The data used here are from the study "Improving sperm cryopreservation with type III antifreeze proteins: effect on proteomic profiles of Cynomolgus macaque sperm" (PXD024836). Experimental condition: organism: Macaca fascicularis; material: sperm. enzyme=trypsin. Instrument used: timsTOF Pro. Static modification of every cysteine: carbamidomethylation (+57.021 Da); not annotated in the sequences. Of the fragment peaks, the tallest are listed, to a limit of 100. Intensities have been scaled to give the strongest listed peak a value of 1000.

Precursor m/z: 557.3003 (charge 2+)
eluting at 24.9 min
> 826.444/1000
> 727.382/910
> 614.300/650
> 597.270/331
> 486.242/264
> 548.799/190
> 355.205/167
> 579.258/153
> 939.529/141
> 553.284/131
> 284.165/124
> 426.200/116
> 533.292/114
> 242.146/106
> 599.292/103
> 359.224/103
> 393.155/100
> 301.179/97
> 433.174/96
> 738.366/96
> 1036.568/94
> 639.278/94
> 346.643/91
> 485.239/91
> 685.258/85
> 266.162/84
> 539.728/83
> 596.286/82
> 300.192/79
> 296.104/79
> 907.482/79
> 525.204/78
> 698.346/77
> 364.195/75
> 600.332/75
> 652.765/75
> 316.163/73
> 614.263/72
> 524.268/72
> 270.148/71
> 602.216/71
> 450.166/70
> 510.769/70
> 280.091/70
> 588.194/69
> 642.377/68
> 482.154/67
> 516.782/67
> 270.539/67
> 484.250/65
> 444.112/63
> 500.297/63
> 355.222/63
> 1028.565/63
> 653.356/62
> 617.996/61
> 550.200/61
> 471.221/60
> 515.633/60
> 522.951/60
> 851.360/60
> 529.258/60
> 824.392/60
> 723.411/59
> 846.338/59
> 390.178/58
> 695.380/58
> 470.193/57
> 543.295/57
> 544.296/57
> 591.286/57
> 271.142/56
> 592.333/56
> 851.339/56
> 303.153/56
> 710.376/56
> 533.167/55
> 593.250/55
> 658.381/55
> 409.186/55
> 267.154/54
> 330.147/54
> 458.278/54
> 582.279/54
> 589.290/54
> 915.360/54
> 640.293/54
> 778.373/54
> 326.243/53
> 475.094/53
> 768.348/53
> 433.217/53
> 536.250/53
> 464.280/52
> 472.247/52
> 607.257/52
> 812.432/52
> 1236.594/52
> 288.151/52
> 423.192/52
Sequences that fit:
1. SSLVIQMAHK (confidence 0.99)
Modifications: none
Formula: C48H84N14O14S
Theoretical neutral mass: 1112.6012 Da
Precursor error: -13.6 ppm
Backbone bonds with an ion: 8 of 9
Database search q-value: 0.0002
Peptide ends: one end was not made by the enzyme
Order taken from the database: none
Fragment annotation: {"284.17": "y(2)", "288.15": "b(3)", "355.21": "y(3)", "364.20": "y(6)(2+)", "484.25": "b(9)(2+)", "486.24": "y(4)", "500.30": "b(5)", "597.27": "y(5)-NH3", "614.30": "y(5)", "727.38": "y(6)", "812.43": "b(8)-H2O", "826.44": "y(7)", "939.53": "y(8)"}